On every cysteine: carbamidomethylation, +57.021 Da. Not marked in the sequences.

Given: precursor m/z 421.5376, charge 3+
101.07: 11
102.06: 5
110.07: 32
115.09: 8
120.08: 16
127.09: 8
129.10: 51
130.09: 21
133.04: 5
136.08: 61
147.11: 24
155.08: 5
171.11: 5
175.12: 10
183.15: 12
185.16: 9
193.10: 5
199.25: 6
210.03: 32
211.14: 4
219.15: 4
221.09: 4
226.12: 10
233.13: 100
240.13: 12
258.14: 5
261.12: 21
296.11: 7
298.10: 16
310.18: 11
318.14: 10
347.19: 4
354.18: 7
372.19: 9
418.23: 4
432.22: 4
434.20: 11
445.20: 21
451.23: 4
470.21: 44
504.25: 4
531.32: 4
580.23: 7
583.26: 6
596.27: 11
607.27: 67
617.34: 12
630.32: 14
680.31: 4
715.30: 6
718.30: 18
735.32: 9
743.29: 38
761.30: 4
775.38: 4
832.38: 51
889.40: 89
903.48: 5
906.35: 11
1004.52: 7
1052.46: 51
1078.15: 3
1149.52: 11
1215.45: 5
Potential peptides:
- LPYGPQHCYK (99%)
Mods: only the fixed ones | Chemical formula: C58H83N15O15S | Monoisotopic mass: 1261.5914 Da | Cleavages seen: 9 of 9 | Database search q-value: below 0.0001 | From protein: DUF3421 domain-containing protein (G4V7P2) | Residues: 78-87 | Species: Schistosoma mansoni | Order not shown by the fragments: none
Identified fragments: internal PY-CO 233.13 | y7 889.40 | y4 607.27 | Y immonium 136.08 | y6 832.38 | y8 1052.46 | y1-H2O 129.10 | y3 470.21 | H immonium 110.07 | y1 147.11 | internal PY 261.12 | y7++ 445.20 | y1-NH3 130.09 | y5-NH3 718.30 | internal HC 298.10 | a2 183.15 | y9 1149.52 | Q immonium 101.07 | y2 310.18 | internal PQ 226.12 | internal PYG 318.14 | y5 735.32 | internal GP-CO 127.09 | internal YG-CO 193.10 | internal GP 155.08 | C(cam) immonium 133.04 | b2 211.14 | internal PYGPQH 680.31 | b7-H2O 775.38 | internal YG 221.09
Probable second peptide in the scan: EKNPLPTKEDIAAEK, charge 4, m/z 421.48; its peaks: b2 258.14 | y3 347.19 | b3 372.19 | y4 418.23 | y5 531.32 | y8 903.48 | y9 1004.52

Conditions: Organism of origin: Schistosoma mansoni. Conditions of this sample: material: esophageal fragment; time: adult, 45 days after mouse infection. The protease here was trypsin.